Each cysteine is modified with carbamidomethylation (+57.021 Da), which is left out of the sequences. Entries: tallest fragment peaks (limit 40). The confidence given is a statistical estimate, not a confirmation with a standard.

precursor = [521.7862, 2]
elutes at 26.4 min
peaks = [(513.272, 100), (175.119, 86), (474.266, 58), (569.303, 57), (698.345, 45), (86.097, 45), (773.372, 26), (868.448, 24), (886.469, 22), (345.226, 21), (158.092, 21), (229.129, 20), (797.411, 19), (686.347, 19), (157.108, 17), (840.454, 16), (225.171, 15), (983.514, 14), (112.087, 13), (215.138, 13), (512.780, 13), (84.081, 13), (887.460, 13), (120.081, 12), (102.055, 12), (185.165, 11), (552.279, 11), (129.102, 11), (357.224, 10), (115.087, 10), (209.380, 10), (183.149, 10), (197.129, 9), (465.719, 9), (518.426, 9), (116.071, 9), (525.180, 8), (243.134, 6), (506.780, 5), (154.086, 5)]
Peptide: RLSPDEVAR (secure, 99%)
Modified residues: none
Calculated mass: 1041.5567 Da
Intensity explained: 77%
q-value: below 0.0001
Protein match: Pup--protein ligase (pafA, A0A9R0NZE2)
Precursor neutral mass: 1041.558 Da
Order taken from the database: P4-D5
Interpreted peaks:
y1: 175.119
y3: 345.226
y4: 474.266
y6: 686.347
y7: 773.372
y8: 886.469
b3: 357.224
b5: 569.303
b6: 698.345
b7: 797.411
b8: 868.448
y1-H2O: 157.108
y1-NH3: 158.092
y2-NH3: 229.129
b5-NH3: 552.279
a8: 840.454
precursor-H2O 2+: 512.780
precursor-NH3 2+: 513.272
imm(L/I): 86.097
imm(E): 102.055
imm(R-NH3): 112.087

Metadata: Sampled organism(s): Amycolatopsis mediterranei S699. Sample conditions: material: cells. Proteins were digested with trypsin. MS instrument: Q Exactive.